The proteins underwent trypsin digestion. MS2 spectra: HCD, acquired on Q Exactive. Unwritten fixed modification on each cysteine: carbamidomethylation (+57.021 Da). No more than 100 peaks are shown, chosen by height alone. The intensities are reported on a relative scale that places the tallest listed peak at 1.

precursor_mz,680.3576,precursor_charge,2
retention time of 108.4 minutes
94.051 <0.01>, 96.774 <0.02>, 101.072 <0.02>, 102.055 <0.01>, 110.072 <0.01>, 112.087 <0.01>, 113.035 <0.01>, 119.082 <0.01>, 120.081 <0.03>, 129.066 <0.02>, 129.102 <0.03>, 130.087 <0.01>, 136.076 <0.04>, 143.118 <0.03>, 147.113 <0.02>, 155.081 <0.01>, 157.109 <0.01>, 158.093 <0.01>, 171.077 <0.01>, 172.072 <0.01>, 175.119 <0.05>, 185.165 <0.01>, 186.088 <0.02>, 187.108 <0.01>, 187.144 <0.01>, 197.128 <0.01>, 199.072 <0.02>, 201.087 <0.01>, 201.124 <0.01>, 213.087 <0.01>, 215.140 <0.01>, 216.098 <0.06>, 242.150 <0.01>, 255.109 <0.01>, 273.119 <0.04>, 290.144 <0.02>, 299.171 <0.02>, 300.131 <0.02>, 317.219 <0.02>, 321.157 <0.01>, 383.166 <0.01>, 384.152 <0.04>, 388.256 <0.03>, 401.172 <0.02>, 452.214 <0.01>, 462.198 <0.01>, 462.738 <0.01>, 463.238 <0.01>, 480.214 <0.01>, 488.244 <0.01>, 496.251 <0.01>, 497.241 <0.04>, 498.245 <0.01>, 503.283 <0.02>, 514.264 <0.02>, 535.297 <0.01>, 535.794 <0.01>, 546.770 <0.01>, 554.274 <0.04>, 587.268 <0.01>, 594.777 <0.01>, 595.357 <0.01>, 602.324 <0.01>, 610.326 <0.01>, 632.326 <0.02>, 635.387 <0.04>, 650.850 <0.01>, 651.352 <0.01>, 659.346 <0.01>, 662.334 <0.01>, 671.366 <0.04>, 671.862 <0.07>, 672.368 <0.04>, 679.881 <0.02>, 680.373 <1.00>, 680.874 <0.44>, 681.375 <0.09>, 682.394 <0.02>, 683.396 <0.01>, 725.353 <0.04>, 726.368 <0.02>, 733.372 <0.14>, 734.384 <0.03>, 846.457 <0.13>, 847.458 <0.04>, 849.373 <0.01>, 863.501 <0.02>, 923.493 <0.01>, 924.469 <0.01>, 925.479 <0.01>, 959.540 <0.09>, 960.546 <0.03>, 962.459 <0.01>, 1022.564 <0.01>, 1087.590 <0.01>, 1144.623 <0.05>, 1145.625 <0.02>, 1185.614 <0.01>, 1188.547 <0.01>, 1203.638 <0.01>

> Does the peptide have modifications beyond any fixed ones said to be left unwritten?
Modifications to report: none.

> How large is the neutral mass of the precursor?
The value is 1358.701 Da, the product of (m/z − 1.00728) and 2.

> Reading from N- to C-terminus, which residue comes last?
K = lysine.

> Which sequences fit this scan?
{"TNGQLITEDAGLK": "firm, 99%"}

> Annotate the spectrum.
y1 +K = 147.113, y3 +GL = 317.219, y4 +A = 388.256, y5 +D = 503.283, y6 +E = 632.326, y7 +T = 733.372, y8 +I = 846.457, y9 +L = 959.540, y10 +Q = 1087.590, y11 +G = 1144.623, b2 +TN = 216.098, b3 +G = 273.119, b5 +QL = 514.264, y1-H2O = 129.102, y1-NH3 = 130.087, y10-H2O 2+ = 535.297, b2-NH3 = 199.072, b3-H2O = 255.109, b4-H2O = 383.166, b4-NH3 = 384.152, b5-H2O = 496.251, b5-NH3 = 497.241, b6-NH3 = 610.326, internal-AG = 129.066, internal-GQ-CO = 158.093, internal-NG = 172.072, internal-GQ = 186.088, internal-IT-CO = 187.144, internal-IT-H2O = 197.128, internal-IT = 215.140, internal-QL = 242.150, internal-GQL = 299.171, internal-NGQ = 300.131, imm Q = 101.072, imm E = 102.055, b5-NH3 isotope = 498.245, y10-H2O 2+ isotope = 535.794, y8 isotope = 847.458, y9 isotope = 960.546, y11 isotope = 1145.625

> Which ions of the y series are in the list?
y1, y3, y4, y5, y6, y7, y8, y9, y10 and y11.

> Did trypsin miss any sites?
None present.